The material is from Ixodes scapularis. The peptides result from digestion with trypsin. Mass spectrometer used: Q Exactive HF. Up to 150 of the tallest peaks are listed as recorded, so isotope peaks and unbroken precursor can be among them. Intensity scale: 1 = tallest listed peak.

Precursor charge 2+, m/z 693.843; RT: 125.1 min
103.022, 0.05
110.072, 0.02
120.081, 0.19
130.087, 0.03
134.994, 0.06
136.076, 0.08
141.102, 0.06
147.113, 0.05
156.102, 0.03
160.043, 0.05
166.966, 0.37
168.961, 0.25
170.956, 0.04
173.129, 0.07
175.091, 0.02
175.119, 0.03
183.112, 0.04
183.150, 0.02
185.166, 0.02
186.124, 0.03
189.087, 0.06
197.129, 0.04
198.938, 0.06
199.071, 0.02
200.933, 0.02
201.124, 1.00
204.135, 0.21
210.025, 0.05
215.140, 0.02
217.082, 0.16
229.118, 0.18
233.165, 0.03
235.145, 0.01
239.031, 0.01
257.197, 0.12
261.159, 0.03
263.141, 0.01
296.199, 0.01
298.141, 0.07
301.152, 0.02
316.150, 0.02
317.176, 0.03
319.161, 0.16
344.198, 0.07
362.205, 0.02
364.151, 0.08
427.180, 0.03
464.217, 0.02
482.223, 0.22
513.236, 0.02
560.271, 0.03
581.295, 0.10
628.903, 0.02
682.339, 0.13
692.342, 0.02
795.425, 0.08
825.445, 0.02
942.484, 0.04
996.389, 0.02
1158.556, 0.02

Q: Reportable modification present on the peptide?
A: No, there is none to report.

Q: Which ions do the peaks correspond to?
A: 147.113 y1 +K, 204.135 y2 +G, 319.161 y3 +D, 482.223 y4 +Y, 581.295 y5 +V, 682.339 y6 +T, 795.425 y7 +L, 942.484 y8 +F, 1158.556 y10 +SE, 229.118 b2 +DI, 316.150 b3 +S, 130.087 y1-NH3, 186.124 y2-H2O, 301.152 y3-H2O, 464.217 y4-H2O, 298.141 b3-H2O, 427.180 b4-H2O, 201.124 a2, 189.087 internal-SE-CO, 197.129 internal-LT-H2O, 199.071 internal-SE-H2O, 215.140 internal-LT, 217.082 internal-SE, 233.165 internal-FL-CO, 235.145 internal-VY-CO, 261.159 internal-FL, 263.141 internal-VY, 344.198 internal-FLT-H2O, 362.205 internal-FLT, 364.151 internal-SEF, 120.081 imm(F), 136.076 imm(Y)

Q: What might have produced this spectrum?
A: DISEFLTVYDGK (0.99)

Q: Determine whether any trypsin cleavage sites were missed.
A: No.

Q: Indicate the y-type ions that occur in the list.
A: y1, y2, y3, y4, y5, y6, y7, y8 and y10.

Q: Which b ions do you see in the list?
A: b2 and b3.

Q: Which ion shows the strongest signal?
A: Peak m/z 201.124 -> a2: the first 2 residues (DI), charge 1+, minus CO.